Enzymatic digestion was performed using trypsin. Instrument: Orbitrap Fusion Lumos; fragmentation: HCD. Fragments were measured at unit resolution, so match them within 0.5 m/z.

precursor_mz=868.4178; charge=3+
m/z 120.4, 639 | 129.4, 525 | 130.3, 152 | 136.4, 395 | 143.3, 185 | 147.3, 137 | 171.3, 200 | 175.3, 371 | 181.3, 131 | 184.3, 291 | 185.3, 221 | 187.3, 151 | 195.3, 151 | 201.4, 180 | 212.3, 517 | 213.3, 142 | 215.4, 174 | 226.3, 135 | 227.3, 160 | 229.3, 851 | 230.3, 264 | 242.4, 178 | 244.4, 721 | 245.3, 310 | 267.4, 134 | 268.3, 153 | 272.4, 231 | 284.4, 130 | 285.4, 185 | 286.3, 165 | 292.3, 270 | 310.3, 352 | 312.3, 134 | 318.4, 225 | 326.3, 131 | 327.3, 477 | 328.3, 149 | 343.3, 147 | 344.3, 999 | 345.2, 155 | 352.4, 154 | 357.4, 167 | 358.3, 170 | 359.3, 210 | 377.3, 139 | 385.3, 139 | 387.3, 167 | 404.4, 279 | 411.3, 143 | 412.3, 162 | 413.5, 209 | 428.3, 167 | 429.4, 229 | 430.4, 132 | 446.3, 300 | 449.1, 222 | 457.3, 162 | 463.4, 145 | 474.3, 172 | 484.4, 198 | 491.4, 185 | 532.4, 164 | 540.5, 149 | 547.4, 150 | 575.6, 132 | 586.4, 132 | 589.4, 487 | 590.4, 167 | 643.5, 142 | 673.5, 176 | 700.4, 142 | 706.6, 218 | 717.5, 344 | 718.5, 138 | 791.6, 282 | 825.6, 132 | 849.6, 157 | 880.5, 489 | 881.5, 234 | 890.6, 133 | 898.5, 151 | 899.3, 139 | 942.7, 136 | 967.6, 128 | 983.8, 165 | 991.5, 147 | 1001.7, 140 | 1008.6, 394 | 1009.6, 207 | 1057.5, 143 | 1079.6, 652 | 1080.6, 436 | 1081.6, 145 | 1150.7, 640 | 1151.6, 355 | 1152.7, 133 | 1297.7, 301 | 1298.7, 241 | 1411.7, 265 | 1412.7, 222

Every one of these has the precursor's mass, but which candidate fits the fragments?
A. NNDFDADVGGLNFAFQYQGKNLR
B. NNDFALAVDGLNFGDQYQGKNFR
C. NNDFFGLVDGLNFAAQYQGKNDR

Final answer: C, NNDFFGLVDGLNFAAQYQGKNDR. Count the b and y ions that match: 7 for A, 5 for B and 22 for C.

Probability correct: 0.99
Matched peaks: {"120.4": "immonium F", "175.3": "y1", "229.3": "b2", "344.3": "b3", "359.3": "y6(2+)", "404.4": "y3", "491.4": "b4", "532.4": "y4", "540.5": "y9(2+) or b10(2+)", "589.4": "y5", "590.4": "y5 M+1", "700.4": "y6-NH3", "706.6": "y12(2+)", "717.5": "y6", "718.5": "y6 M+1", "791.6": "y14(2+)", "880.5": "y7", "881.5": "y7 M+1", "898.5": "y16(2+)", "983.8": "y18(2+)", "1008.6": "y8", "1009.6": "y8 M+1", "1057.5": "y19(2+)", "1079.6": "y9 or b10", "1150.7": "y10", "1151.6": "y10 M+1", "1297.7": "y11", "1298.7": "y11 M+1", "1411.7": "y12", "1412.7": "y12 M+1"}